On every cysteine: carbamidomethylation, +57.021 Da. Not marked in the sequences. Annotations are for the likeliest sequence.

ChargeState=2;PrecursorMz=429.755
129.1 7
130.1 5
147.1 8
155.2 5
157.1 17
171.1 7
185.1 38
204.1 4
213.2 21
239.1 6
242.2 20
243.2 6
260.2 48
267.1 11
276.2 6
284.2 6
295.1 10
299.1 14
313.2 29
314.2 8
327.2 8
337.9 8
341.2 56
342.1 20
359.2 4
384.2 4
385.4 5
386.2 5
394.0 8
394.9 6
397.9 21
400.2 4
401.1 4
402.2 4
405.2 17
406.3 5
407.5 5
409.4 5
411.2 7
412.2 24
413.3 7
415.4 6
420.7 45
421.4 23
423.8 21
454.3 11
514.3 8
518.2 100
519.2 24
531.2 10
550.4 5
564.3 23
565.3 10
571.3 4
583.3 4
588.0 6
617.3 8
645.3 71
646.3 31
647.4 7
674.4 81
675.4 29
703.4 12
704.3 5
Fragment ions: a2 or y1-H2O at 157.1, b2 at 185.1, b3 at 242.2, y2 at 276.2, a4 at 313.2, b4 at 341.2, y3 at 405.2, y3 M+1 at 406.3, parent-H2O(2+) at 420.7, b5 at 454.3, y4 at 518.2, y4 M+1 at 519.2, b6 at 583.3, y5 at 617.3, y6 at 674.4, y6 M+1 at 675.4
Candidate sequences: {"ALGVIETR": "99%"}
Modifications: none
Elemental formula: C37H67N11O12
Monoisotopic mass: 857.4971 Da
Species: Escherichia coli
Termini: one end was not made by the enzyme

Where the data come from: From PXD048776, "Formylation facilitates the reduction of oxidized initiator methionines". Taxon: Escherichia coli. The sample: method: C18 nanoLC, Orbitrap Fusion Lumos, positive mode, DDA CID. Proteolytic enzyme: trypsin. Fragmented using CID. Low-resolution MS/MS; allow 0.5 m/z on fragment masses.